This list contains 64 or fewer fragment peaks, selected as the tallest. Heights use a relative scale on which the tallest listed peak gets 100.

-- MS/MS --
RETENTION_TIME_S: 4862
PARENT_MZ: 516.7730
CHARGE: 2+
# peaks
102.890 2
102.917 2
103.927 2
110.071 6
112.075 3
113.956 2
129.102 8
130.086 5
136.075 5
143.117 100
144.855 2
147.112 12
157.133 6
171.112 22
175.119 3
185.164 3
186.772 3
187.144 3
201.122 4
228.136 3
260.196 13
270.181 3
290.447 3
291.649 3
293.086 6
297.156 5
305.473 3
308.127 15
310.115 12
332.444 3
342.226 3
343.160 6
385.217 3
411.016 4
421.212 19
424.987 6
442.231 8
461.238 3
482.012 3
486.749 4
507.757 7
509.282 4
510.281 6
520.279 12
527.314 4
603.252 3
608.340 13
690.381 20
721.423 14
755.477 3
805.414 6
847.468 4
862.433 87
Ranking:
1. AVGDGIVLC(cm)K - near certain, 99%
Modified residues: carboxymethylation on C9
Theoretical neutral mass: 1031.5321 Da
Bonds covered: 7 of 9
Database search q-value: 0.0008
Stretches of unproven order: A1-V2, G5-I6
Annotated peaks: 143.117 [a2], 862.433 [y8], 171.112 [b2], 690.381 [y6], 421.212 [y3], 308.127 [y2], 520.279 [y4], 147.112 [y1], 129.102 [y1-H2O], 343.160 [b4], 805.414 [y7], 130.086 [y1-NH3], 270.181 [internal GIV], 228.136 [b3]

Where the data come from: This one is from Mus musculus. The study characterises large non-lytic cellular fragments, termed motile vesicles (MoVes), released by migrating cancer cells, and asks whether they carry genomic DNA and distinct proteins. Vesicle proteins isolated from the conditioned medium of mouse 4T1 breast cancer cells were profiled by LC-MS/MS. Only one run is deposited here, so no comparisons are supported. EV proteins from 200 ml conditioned medium; 20 µg in-gel stacking, DTT reduction, alkylation, trypsin; C18 nanoLC 3 h gradient; Orbitrap Fusion DDA, MS1 120k, HCD 15k, top speed. Protease: trypsin. Instrument of acquisition: Orbitrap Fusion.